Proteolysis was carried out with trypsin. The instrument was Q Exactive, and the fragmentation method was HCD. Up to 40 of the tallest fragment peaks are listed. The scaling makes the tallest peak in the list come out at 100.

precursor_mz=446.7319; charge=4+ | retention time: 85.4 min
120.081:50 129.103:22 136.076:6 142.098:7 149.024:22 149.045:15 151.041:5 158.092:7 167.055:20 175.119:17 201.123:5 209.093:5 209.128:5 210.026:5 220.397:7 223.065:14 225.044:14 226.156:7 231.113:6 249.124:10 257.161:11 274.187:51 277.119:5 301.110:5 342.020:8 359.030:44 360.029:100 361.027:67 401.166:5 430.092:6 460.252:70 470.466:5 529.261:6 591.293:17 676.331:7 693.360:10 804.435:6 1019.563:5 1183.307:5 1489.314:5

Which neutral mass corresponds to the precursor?
Applying (m/z − 1.00728) × 4 yields 1782.898 Da.

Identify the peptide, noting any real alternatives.
KPTSDFKEFLMGEVR
P(correct): 99%

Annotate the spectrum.
120.081,imm. F
158.092,y1-NH3
175.119,y1
209.128,b2-NH3
226.156,b2
257.161,y2-NH3
274.187,y2
401.166,internal-PTSD
460.252,y4
529.261,b5
591.293,y5
676.331,b6

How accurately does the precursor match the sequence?
The theoretical value, m/z 446.7316, yields a relative error of +0.6 ppm.

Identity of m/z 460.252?
m/z 460.252 is identified as y4, representing the last 4 residues (GEVR), charge 1+.

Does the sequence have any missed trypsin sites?
Count: 1. Location: after K7.